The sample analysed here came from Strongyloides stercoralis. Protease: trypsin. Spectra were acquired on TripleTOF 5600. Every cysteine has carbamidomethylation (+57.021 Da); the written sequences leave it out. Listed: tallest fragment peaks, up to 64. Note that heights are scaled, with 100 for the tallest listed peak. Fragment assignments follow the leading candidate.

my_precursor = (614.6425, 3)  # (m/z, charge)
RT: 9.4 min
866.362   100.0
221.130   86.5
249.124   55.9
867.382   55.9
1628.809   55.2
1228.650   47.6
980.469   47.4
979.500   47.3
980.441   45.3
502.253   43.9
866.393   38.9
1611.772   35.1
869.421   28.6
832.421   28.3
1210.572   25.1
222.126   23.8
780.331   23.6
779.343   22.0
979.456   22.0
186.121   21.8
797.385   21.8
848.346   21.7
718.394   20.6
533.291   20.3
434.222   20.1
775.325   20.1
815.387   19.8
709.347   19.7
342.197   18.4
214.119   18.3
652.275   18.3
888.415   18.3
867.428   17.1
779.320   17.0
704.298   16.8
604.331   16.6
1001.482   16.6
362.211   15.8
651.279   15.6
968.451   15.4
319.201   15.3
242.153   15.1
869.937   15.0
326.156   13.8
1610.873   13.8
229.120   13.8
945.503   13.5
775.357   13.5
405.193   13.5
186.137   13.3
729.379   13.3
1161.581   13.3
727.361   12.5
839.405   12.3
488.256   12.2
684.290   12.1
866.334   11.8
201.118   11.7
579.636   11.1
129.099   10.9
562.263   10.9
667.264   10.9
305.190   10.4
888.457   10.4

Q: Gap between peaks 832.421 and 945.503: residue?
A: The difference is 113.082, which corresponds to leucine or isoleucine (L/I), residue mass 113.084.

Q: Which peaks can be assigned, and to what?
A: y3 (319.20) | y4 (434.22) | y5 (533.29) | y6 (604.33) | y8 (832.42) | y9 (945.50) | y11 (1161.58) | y15 (1628.81) | b2 (214.12) | y8-NH3 (815.39) | y15-NH3 (1611.77) | b16-H2O(2+) (839.41) | a2 (186.12)

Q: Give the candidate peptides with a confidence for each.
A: NVQTTHSEINNAVDATK
Match confidence: 99%

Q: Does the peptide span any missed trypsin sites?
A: Zero missed sites.

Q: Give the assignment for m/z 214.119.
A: m/z 214.119 is assigned as b2, that is, the first 2 residues (NV), charge 1+.